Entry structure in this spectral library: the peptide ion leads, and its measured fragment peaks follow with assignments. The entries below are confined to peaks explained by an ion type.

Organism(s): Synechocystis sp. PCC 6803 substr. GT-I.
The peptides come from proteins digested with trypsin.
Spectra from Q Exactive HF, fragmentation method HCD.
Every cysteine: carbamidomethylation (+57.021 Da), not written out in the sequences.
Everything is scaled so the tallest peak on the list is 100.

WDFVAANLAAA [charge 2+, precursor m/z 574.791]
86.097	100	imm(L/I)
87.056	14	imm(N)
90.056	5	y1
120.081	20	imm(F)
143.082	11	y2-H2O
159.092	35	imm(W)
161.092	39	y2
257.124	3	AAN internal
299.172	11	ANL internal
302.114	18	b2
370.209	5	AANL internal
433.208	4	DFVA internal
449.184	8	b3
619.289	3	b5
690.327	4	b6
787.341	21	b7-NH3
804.368	34	b7
917.451	4	b8
Chance of being right: 99%

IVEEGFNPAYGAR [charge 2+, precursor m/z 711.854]
102.055	5	imm(E)
120.081	14	imm(F)
175.119	8	y1
185.165	100	a2
201.124	7	VE-CO internal
213.160	59	b2
229.119	9	VE internal
231.098	6	EE-CO internal
241.082	7	EE-H2O internal
259.093	10	EE internal
262.119	2	FN internal
298.104	3	EEG-H2O internal
303.178	20	y3
316.114	7	EEG internal
319.141	3	GFN internal
342.202	12	b3
358.161	6	VEE internal
466.242	11	y4
471.246	3	b4
537.276	5	y5
617.305	2	y6-NH3
634.331	78	y6
703.347	2	prec-NH3^2+
731.346	2	y7-NH3
748.374	41	y7
895.444	21	y8
935.435	1	y9-NH3
952.464	63	y9
1081.507	46	y10
1192.541	10	y11-H2O
1210.550	92	y11
1309.613	8	y12
Chance of being right: 99%

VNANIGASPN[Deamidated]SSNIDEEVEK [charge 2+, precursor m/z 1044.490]
147.113	3	y1
186.087	10	NA internal
200.140	4	NI-CO internal
214.119	17	b2
228.134	5	NI internal
258.145	3	y2-H2O
276.156	5	y2
285.156	14	b3
299.172	4	ANI internal
300.131	10	NAN internal
356.193	3	ANIG internal
371.204	4	a4
375.224	5	y3
382.172	7	b4-NH3
399.199	26	b4
413.214	15	NANI internal
484.287	10	a5
495.256	10	b5-NH3
504.267	5	y4
512.283	20	b5
552.280	6	b6-NH3
569.305	3	b6
614.279	4	PN[Deamidated]SSNI internal
623.315	11	b7-NH3
633.309	10	y5
640.341	7	b7
681.307	10	y12^2+
709.364	5	b8-H2O
710.347	13	b8-NH3
724.824	4	y13^2+
727.375	8	b8
748.336	12	y6
861.421	3	y7
975.463	4	y8
1035.983	3	prec-NH3^2+
1062.495	10	y9
1149.528	27	y10
1264.555	24	y11
1343.595	12	y12-H2O
1361.608	100	y12
1430.623	6	y13-H2O
1448.639	29	y13
1519.677	13	y14
1558.689	5	y15-H2O
1576.698	59	y15
1689.781	8	y16
Chance of being right: 98%

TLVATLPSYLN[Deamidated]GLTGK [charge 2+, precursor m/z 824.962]
143.118	1	VA-CO internal
171.112	2	VA internal
173.093	2	AT internal
187.144	29	a2
197.128	2	b2-H2O
215.139	40	b2
254.150	9	VAT-H2O internal
268.165	4	ATL-H2O internal
272.161	7	VAT internal
286.176	1	ATL internal
296.197	1	b3-H2O
298.177	3	LPS internal
305.182	4	y3
314.207	17	b3
348.155	3	PSY internal
357.250	2	a4
367.234	7	b4-H2O
385.245	7	b4
418.266	1	y4
458.299	1	a5
461.238	3	LPSY internal
468.248	1	y9-H2O^2+
468.282	15	b5-H2O
475.288	12	y5
486.293	5	b5
525.777	7	y10^2+
576.268	6	PSYLN[Deamidated] internal
581.366	10	b6-H2O
590.315	8	y6
599.376	2	b6
633.288	1	PSYLN[Deamidated]G internal
703.398	4	y7
866.461	4	y8
953.493	3	y9
1032.541	8	y10-H2O
1050.547	100	y10
1163.634	13	y11
1264.679	15	y12
1318.700	1	y13-NH3
1335.716	18	y13
1434.785	5	y14
Chance of being right: 99%